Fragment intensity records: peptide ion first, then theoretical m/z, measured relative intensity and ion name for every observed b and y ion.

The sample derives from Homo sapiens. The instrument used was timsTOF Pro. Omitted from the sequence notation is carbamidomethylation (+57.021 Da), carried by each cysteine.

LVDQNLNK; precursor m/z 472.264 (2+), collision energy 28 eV
261.156:36 y2
328.187:8 b3
374.240:14 y3
488.283:27 y4
570.288:11 b5
616.341:21 y5
731.368:100 y6
830.437:45 y7

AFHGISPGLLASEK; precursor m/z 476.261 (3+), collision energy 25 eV
274.158:30 y5++
276.155:50 y2
330.700:46 y6++
356.172:32 b3
363.187:63 y3
384.195:69 b8++
407.737:50 y8++
413.193:87 b4
434.225:97 y4
451.253:83 y9++
526.277:30 b5
547.309:100 y5
613.309:46 b6
660.393:13 y6
717.414:39 y7
767.383:70 b8
814.467:29 y8
880.468:22 b9

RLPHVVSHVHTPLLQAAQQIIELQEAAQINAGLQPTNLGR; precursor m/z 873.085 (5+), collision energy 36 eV
232.140:45 y2
449.759:99 y8++
570.810:64 y11++
657.368:73 y6
691.381:27 y13++
737.425:100 b13++
857.997:99 b15++
898.510:41 y8
929.034:34 b17++
955.532:22 y9
993.063:36 b18++
1026.569:31 y10
1057.093:50 b19++
1140.612:38 y11

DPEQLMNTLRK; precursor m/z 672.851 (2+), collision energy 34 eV
342.130:100 b3
470.188:69 b4
714.313:63 b6
762.429:57 y6
875.513:49 y7
1003.572:34 y8
1132.614:47 y9

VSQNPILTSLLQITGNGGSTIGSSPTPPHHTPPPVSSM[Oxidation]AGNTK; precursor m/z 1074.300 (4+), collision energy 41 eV
429.209:100 b4
639.346:79 b6
837.407:74 y16++
1007.483:74 y10
1100.526:92 y22++
1279.619:92 y26++

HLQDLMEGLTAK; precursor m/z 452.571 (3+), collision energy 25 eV
251.150:100 b2
319.198:51 y3
379.209:65 b3
462.716:65 b8++
489.303:76 y5
494.236:76 b4
605.300:72 b11++
607.320:64 b5
618.346:9 y6
738.360:26 b6
749.386:81 y7

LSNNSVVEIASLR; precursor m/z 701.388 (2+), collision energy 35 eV
315.166:33 b3
375.235:40 y3
429.209:31 b4
446.272:100 y4
516.241:19 b5
559.356:40 y5
615.310:27 b6
688.399:61 y6
714.378:30 b7
787.467:61 y7
843.421:26 b8
886.536:24 y8
973.568:17 y9
1087.611:18 y10
1201.654:34 y11
1288.686:19 y12